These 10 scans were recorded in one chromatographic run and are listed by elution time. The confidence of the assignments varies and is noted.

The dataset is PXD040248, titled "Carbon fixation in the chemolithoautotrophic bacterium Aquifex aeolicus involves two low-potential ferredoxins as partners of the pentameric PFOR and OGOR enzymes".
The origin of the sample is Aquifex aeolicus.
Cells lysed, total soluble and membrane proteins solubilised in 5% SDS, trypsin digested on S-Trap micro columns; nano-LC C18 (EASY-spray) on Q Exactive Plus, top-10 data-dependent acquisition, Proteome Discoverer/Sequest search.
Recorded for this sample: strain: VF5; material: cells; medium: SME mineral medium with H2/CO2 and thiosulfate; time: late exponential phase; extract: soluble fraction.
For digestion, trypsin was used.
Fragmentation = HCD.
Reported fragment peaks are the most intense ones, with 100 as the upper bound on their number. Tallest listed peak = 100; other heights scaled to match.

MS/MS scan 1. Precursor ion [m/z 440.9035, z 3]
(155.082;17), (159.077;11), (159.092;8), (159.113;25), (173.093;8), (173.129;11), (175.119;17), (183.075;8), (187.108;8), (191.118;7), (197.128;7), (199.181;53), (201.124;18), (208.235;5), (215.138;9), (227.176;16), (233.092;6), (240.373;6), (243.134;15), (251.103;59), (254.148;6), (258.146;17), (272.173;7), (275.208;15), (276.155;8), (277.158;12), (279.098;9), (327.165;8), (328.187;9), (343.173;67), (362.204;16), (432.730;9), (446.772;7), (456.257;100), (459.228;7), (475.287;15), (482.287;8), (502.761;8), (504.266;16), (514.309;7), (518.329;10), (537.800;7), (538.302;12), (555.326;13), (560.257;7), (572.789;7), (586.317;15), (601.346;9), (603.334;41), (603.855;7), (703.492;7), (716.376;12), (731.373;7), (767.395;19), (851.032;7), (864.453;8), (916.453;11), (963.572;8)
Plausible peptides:
#1 RADIPYELSQK with an M+1 precursor (0.99)
Mods: none | Calculated monoisotopic mass: 1318.6881 Da | Matched intensity: 34%
Peak identities: {"173.093": "y3-NH3++", "258.146": "y2-NH3+", "277.158": "b5++", "343.173": "b3+", "362.204": "y3+", "432.730": "y7++", "456.257": "b4+", "475.287": "y4+", "586.317": "y5-H2O+", "716.376": "b6+", "767.395": "y6+", "864.453": "y7+"}

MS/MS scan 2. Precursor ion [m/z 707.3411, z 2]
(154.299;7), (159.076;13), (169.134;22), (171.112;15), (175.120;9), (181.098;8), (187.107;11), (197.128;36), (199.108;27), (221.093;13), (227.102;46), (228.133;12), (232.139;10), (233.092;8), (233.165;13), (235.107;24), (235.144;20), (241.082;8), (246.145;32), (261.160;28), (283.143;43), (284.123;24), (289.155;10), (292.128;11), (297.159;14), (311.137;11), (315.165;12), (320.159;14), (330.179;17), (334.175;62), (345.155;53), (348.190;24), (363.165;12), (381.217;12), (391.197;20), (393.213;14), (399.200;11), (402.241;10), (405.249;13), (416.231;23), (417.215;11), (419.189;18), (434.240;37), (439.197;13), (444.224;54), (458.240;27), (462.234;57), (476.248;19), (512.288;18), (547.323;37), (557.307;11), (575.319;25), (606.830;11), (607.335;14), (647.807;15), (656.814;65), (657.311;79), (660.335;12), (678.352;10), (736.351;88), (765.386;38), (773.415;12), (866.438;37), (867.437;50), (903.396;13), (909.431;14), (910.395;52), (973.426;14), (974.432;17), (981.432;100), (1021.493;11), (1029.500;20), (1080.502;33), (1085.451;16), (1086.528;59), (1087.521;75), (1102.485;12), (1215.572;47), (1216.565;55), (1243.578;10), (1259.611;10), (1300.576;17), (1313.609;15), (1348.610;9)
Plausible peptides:
#1 IGYVAC(pam)PEEYAK (0.75)
Peak identities: {"171.112": "b2+", "334.175": "b3+", "381.217": "y3+", "736.351": "y6+", "910.395": "y7+", "981.432": "y8+", "1080.502": "y9+", "1300.576": "y11+"}

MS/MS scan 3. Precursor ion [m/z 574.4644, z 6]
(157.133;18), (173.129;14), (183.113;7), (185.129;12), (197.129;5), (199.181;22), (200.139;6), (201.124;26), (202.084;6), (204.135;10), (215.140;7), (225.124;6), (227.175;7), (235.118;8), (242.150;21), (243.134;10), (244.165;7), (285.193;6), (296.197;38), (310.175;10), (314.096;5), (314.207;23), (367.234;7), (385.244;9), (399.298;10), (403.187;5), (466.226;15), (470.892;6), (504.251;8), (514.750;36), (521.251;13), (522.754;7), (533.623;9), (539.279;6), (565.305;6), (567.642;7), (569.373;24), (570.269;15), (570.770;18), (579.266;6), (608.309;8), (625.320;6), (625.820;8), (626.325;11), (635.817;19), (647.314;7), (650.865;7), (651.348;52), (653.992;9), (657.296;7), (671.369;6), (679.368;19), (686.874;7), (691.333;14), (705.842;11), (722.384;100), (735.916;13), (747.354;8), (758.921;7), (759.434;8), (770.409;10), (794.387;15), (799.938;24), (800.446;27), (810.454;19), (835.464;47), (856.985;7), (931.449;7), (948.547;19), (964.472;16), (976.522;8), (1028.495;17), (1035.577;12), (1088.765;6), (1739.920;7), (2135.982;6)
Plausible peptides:
#1 IQPKDHLKPQNLEGISNEQIEPHFEAHYK with an M+2 precursor (0.85)
Mods: none | Calculated monoisotopic mass: 3438.7321 Da | Matched intensity: 26%
Peak identities: {"225.124": "b2-NH3+", "242.150": "b2+", "310.175": "y2+", "466.226": "y7++", "514.750": "y8++", "533.623": "b14+++", "565.305": "b5-NH3+", "570.269": "y9-H2O++", "570.770": "y9-NH3++", "579.266": "y9++", "635.817": "y10++", "647.314": "y5+", "691.333": "y11-NH3++", "794.387": "y6+", "799.938": "b14++", "800.446": "b14++ iso1", "931.449": "y7+", "1028.495": "y8+"}

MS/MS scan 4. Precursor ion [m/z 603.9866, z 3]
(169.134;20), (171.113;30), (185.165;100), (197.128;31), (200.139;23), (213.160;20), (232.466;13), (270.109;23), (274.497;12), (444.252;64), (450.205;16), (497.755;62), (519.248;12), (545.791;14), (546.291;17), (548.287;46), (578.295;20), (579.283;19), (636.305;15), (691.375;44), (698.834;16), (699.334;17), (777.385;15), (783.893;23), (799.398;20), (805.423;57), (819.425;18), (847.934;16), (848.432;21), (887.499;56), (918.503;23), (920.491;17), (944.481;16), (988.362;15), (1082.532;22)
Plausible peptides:
#1 LVNLVHDEIVVEC(pam)EK (0.35)
Peak identities: {"185.165": "a2+", "213.160": "b2+", "450.205": "y3+", "636.305": "y10++", "777.385": "y6+", "799.398": "y13++", "920.491": "b8+"}

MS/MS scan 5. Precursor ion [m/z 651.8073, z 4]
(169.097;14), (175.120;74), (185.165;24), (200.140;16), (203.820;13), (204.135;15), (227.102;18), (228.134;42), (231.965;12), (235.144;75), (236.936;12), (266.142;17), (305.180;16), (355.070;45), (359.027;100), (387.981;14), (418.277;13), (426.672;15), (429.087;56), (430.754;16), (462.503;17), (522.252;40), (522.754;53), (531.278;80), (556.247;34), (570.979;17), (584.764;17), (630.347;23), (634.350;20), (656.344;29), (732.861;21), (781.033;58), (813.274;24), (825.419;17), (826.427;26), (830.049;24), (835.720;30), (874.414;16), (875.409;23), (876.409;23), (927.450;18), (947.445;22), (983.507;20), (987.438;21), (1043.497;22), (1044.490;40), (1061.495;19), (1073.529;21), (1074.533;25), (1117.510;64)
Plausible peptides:
#1 VYTC(cam)DGKDISPHIGWEDVPEGTK with an M+1 precursor (0.90)
Mods: carbamidomethylation on C4 | Calculated monoisotopic mass: 2602.2010 Da | Matched intensity: 27%
Peak identities: {"235.144": "a2+", "266.142": "y5++", "305.180": "y3+", "531.278": "y5+", "630.347": "y6+", "732.861": "y13++", "781.033": "y21+++", "874.414": "y8+", "987.438": "b17++", "1117.510": "y10+"}

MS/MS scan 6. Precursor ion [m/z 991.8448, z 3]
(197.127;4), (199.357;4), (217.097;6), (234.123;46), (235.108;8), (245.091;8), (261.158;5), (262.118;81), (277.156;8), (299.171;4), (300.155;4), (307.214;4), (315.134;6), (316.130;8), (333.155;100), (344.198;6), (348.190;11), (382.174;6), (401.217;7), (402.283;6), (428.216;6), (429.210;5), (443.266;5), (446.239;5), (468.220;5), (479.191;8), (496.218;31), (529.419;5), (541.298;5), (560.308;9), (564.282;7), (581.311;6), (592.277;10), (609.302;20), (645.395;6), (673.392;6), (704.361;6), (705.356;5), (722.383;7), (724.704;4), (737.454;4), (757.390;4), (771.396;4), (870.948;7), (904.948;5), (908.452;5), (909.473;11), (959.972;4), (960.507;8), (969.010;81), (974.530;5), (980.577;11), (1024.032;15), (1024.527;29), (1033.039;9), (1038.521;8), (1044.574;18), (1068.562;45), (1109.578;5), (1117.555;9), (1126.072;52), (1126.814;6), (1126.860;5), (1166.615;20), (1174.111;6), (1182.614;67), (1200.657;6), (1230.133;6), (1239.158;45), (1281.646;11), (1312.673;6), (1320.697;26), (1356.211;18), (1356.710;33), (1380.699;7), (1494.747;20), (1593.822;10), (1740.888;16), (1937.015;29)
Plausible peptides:
#1 NFAYLLDAQPVFVNVDKETNYEVRK with an M+1 precursor (0.99)
Mods: none | Calculated monoisotopic mass: 2971.5080 Da | Matched intensity: 83%
Peak identities: {"197.127": "internal-PV", "234.123": "a2+", "235.108": "internal-AY", "245.091": "b2-NH3+", "262.118": "b2+", "277.156": "internal-YL", "300.155": "internal-LDA", "316.130": "b3-NH3+", "333.155": "b3+", "344.198": "internal-PVF", "348.190": "internal-AYL", "382.174": "internal-FAY", "402.283": "y3+", "428.216": "internal-LDAQ", "443.266": "internal-PVFV", "446.239": "y7-H2O++", "479.191": "b4-NH3+", "496.218": "b4+", "581.311": "a5+", "592.277": "b5-NH3+", "609.302": "b5+", "705.356": "b6-NH3+", "722.383": "b6+", "870.948": "y14++", "908.452": "b8+", "909.473": "y7+", "969.010": "y16++", "1024.527": "y17-NH3++", "1033.039": "y17++", "1038.521": "y8+", "1068.562": "y18++", "1117.555": "y19-NH3++", "1126.072": "y19++", "1166.615": "y9+", "1174.111": "y20-NH3++", "1182.614": "y20++", "1239.158": "y21++", "1281.646": "y10+", "1320.697": "y22++", "1356.211": "y23++", "1356.710": "y23++ iso1", "1380.699": "y11+", "1494.747": "y12+", "1593.822": "y13+", "1740.888": "y14+", "1937.015": "y16+"}

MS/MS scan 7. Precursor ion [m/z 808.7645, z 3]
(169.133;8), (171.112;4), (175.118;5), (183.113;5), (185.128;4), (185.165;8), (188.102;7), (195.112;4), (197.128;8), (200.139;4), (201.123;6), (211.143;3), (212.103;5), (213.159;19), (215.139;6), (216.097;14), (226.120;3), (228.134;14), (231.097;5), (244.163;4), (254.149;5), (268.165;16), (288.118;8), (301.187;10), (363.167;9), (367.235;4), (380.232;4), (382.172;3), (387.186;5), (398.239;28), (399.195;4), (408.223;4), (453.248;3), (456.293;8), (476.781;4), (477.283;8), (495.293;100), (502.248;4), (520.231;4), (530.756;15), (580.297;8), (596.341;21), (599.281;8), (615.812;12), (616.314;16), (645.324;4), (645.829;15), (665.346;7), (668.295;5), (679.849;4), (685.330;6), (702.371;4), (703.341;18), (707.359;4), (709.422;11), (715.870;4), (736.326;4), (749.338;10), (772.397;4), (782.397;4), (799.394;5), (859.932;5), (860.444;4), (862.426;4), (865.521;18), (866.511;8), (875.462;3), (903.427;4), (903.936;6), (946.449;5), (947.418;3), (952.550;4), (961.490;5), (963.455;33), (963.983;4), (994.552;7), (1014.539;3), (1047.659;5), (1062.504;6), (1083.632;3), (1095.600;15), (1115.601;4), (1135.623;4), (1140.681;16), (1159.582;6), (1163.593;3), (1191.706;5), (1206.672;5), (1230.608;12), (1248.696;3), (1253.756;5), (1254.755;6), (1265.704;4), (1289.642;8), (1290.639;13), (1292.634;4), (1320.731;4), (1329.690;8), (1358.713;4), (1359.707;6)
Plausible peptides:
#1 (cam)-LGPAGYSPYPVAVTEGVLTPPPGK (0.60)
Peak identities: {"169.133": "internal-PV-CO", "171.112": "b1+", "183.113": "internal-VT-H2O", "185.165": "internal-VL-CO", "195.112": "internal-PP", "197.128": "internal-PV", "200.139": "a2+", "201.123": "internal-VT", "213.159": "internal-VL", "215.139": "internal-LT", "226.120": "internal-GPA", "228.134": "b2+", "231.097": "internal-TE", "268.165": "internal-PVA", "288.118": "internal-TEG", "301.187": "y3+", "367.235": "internal-PVAV", "380.232": "y4-H2O+", "387.186": "internal-VTEG", "398.239": "y4+", "453.248": "b5+", "495.293": "y5+", "596.341": "y6+", "616.314": "b6+", "685.330": "b7-H2O+", "703.341": "b7+", "709.422": "y7+", "782.397": "b8-H2O+", "865.521": "y9+", "963.455": "b9+", "994.552": "y10+", "1095.600": "y11+", "1159.582": "b11+", "1230.608": "b12+", "1248.696": "y13-NH3+", "1265.704": "y13+", "1329.690": "b13+"}

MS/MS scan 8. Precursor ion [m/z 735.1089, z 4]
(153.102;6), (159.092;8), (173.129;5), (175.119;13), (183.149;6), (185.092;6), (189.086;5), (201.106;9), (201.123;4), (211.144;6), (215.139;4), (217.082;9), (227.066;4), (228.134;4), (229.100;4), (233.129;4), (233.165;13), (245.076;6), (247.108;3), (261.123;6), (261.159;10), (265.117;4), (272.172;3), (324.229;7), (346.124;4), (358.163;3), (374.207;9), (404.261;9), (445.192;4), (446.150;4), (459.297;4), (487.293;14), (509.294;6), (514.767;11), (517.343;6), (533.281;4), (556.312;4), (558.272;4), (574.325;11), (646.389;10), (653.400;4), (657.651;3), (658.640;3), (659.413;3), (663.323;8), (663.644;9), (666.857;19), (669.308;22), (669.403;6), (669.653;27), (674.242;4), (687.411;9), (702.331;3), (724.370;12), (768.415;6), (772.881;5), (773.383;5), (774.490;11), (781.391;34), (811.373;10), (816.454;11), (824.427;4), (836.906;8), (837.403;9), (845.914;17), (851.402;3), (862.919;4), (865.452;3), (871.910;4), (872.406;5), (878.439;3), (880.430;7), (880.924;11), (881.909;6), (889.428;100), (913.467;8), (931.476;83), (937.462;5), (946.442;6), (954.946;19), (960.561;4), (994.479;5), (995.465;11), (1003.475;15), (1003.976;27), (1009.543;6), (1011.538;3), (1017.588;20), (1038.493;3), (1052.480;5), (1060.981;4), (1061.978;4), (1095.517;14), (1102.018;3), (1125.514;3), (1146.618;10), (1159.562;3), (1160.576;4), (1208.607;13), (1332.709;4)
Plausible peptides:
#1 YPIISIEDPMSENDWEGWKEITKR with an M+1 precursor (0.95)
Mods: none | Calculated monoisotopic mass: 2935.4062 Da | Matched intensity: 74%
Peak identities: {"159.092": "immonium W", "173.129": "internal-IS-CO", "175.119": "y1+", "183.149": "internal-PI-CO", "189.086": "internal-SE-CO", "201.106": "internal-PM-CO", "201.123": "internal-IS", "211.144": "internal-PI", "215.139": "internal-IT", "217.082": "internal-SE", "227.066": "internal-ED-H2O", "229.100": "internal-PM", "233.129": "a2+", "245.076": "internal-ED", "261.123": "b2+", "324.229": "internal-PII", "358.163": "internal-IED", "374.207": "b3+", "404.261": "y3+", "445.192": "internal-SIED", "446.150": "internal-SEND", "459.297": "a4+", "487.293": "b4+", "509.294": "y8++", "517.343": "y4+", "556.312": "b5-H2O+", "574.325": "b5+", "646.389": "y5+", "659.413": "a6+", "666.857": "y10++", "669.308": "y16+++", "669.403": "b6-H2O+", "674.242": "internal-PMSEND", "687.411": "b6+", "724.370": "y11++", "772.881": "y12-NH3++", "773.383": "y12-NH3++ iso1", "774.490": "y6+", "781.391": "y12++", "816.454": "b7+", "836.906": "y13-H2O++", "837.403": "y13-NH3++", "845.914": "y13++", "880.430": "y14-H2O++", "880.924": "y14-NH3++", "889.428": "y14++", "913.467": "b8-H2O+", "931.476": "b8+", "946.442": "y15-NH3++", "954.946": "y15++", "960.561": "y7+", "994.479": "y16-H2O++", "1003.475": "y16++", "1003.976": "y16++ iso1", "1017.588": "y8+", "1052.480": "y17-NH3++", "1060.981": "y17++", "1125.514": "y18++", "1146.618": "y9+", "1159.562": "b10+", "1332.709": "y10+"}

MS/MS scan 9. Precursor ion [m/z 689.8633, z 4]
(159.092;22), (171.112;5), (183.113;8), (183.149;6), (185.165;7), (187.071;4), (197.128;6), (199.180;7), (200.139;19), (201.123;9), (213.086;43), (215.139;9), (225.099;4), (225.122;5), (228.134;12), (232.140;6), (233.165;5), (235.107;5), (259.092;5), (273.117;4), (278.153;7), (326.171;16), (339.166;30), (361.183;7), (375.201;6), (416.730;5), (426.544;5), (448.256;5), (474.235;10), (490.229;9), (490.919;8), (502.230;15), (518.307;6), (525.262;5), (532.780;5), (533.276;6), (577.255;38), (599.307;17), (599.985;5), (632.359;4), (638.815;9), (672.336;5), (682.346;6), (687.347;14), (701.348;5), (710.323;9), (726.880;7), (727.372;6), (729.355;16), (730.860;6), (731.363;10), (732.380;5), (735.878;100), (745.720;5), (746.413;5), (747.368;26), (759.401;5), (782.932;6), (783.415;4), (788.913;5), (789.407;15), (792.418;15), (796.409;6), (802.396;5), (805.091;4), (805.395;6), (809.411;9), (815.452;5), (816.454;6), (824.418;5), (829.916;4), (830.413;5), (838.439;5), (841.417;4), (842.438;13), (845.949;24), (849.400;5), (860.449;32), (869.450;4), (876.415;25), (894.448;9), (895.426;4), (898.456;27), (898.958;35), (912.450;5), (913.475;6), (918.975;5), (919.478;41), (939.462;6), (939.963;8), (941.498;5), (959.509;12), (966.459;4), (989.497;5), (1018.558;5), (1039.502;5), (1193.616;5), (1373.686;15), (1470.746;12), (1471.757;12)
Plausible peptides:
#1 EKGIDGFIVPDLPPEEAEELKAVMK with an M+2 precursor (0.90)
Mods: none | Calculated monoisotopic mass: 2753.4197 Da | Matched intensity: 40%
Peak identities: {"278.153": "y2+", "326.171": "internal-PDL", "448.256": "y4+", "490.919": "y13+++", "525.262": "b5-H2O+", "599.307": "y16+++", "638.815": "y11++", "687.347": "y12++", "726.880": "y13-H2O++", "727.372": "y13-NH3++", "729.355": "b7-H2O+", "735.878": "y13++", "747.368": "b7+", "783.415": "y14-H2O++", "792.418": "y14++", "841.417": "y15-NH3++", "842.438": "b8-H2O+", "860.449": "b8+", "898.456": "y16++", "898.958": "y16++ iso1", "941.498": "b9-H2O+", "959.509": "b9+", "1018.558": "y9+", "1373.686": "y12+", "1470.746": "y13+", "1471.757": "y13+ iso1"}

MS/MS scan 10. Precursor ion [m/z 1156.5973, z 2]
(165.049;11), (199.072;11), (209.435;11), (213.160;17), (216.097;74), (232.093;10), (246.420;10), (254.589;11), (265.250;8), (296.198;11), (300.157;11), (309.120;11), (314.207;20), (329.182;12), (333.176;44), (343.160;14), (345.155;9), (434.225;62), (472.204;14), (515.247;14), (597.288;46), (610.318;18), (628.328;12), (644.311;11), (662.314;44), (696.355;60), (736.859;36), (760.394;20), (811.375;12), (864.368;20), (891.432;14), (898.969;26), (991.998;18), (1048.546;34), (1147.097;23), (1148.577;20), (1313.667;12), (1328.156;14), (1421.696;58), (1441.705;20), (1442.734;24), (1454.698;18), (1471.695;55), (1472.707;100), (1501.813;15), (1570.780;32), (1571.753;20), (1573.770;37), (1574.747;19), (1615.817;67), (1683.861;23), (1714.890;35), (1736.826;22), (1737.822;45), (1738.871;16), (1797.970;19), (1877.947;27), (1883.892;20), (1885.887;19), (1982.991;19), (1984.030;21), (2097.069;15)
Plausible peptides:
#1 SQIGELLEEVRVFDVYTGEK with an M+1 precursor (0.99)
Mods: none | Calculated monoisotopic mass: 2310.1743 Da | Matched intensity: 44%
Peak identities: {"199.072": "b2-NH3+", "216.097": "b2+", "329.182": "b3+", "333.176": "y3+", "434.225": "y4+", "515.247": "b5+", "597.288": "y5+", "610.318": "b6-H2O+", "628.328": "b6+", "696.355": "y6+", "811.375": "y7+", "898.969": "y15++", "991.998": "y17++", "1048.546": "y18++", "1147.097": "precursor-H2O++", "1441.705": "y12+", "1570.780": "y13+", "1615.817": "b14+", "1683.861": "y14+", "1714.890": "b15+", "1877.947": "b16+", "1982.991": "y17+"}